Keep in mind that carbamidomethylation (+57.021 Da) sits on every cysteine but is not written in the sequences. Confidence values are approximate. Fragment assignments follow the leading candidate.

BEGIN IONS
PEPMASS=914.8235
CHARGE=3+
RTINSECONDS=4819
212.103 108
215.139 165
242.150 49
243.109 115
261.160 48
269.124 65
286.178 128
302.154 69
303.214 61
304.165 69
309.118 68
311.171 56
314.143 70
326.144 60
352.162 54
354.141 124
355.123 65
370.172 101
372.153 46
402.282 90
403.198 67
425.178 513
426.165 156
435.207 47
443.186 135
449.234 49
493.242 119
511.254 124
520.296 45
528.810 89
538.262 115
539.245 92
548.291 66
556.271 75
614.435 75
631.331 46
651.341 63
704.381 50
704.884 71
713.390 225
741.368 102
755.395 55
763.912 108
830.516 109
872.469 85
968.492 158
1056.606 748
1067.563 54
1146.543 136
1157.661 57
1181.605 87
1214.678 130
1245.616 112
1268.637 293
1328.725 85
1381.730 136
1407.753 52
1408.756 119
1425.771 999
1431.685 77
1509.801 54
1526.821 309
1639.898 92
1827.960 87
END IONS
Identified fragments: 212.103 (internal PN); 215.139 (internal IT); 243.109 (internal AGN); 261.160 (internal LF); 269.124 (internal PNG); 302.154 (internal GMI); 303.214 (y2); 304.165 (internal FVG); 354.141 (b4-H2O); 355.123 (b4-NH3); 370.172 (internal TPNG); 372.153 (b4); 402.282 (y3); 403.198 (internal GMIT); 425.178 (b5-H2O); 426.165 (b5-NH3); 435.207 (internal FVGM); 443.186 (b5); 520.296 (y9-NH3^2); 528.810 (y9^2); 538.262 (b6-H2O); 539.245 (b6-NH3); 556.271 (b6); 614.435 (y5); 651.341 (b7-H2O); 704.381 (y13-H2O^2); 704.884 (y13-NH3^2); 713.390 (y13^2); 755.395 (y14-NH3^2); 763.912 (y14^2); 830.516 (y7); 1056.606 (y9); 1157.661 (y10); 1214.678 (y11); 1328.725 (y12); 1407.753 (y13-H2O); 1408.756 (y13-NH3); 1425.771 (y13); 1509.801 (y14-NH3); 1526.821 (y14); 1639.898 (y15); 1827.960 (y17)
Leading candidate: EAGNAILFVGMITPNGTPESELVVKR (0.99)
Theoretical neutral mass: 2741.4422 Da
Cleavages seen: 15 of 25
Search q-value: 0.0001
Protein match: Filamin-A (DPMN_032751, A0A9D4RKE0)
Location: 786-811
Observed mass: 2741.449 Da
Order not shown by the fragments: E1-N4, L7-V9, G10-M11, P18-E19, S20-E21, L22-V23, K25-R26

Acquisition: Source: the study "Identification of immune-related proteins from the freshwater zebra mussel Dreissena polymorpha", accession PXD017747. The sample is from Dreissena polymorpha. The protein sample was treated with trypsin for digestion. Measurements were performed with Q Exactive HF as the instrument.